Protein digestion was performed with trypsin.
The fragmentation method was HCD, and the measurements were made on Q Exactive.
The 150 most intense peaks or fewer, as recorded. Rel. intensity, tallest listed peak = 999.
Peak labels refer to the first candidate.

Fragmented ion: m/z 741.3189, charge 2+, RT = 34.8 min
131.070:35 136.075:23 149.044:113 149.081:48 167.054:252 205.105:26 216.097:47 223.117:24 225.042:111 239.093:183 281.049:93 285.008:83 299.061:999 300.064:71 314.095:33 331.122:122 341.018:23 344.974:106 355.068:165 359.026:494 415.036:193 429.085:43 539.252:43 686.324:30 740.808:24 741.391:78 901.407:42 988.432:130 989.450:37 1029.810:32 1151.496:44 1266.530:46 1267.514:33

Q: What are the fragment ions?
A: 136.075 [immonium Y], 216.097 [b2], 314.095 [b3-NH3], 331.122 [b3], 539.252 [y4], 686.324 [y5], 901.407 [y7], 988.432 [y8], 1151.496 [y9], 1266.530 [y10]

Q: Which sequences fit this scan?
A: TNDYSSQFSYNR
How sure: 99%
Lower-ranked matches: none in contention

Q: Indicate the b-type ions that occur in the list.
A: b2 and b3.

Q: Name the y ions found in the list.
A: y4, y5, y7, y8, y9 and y10.

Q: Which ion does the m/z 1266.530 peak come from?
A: m/z 1266.530 = y10; the last 10 residues (DYSSQFSYNR), charge 1+.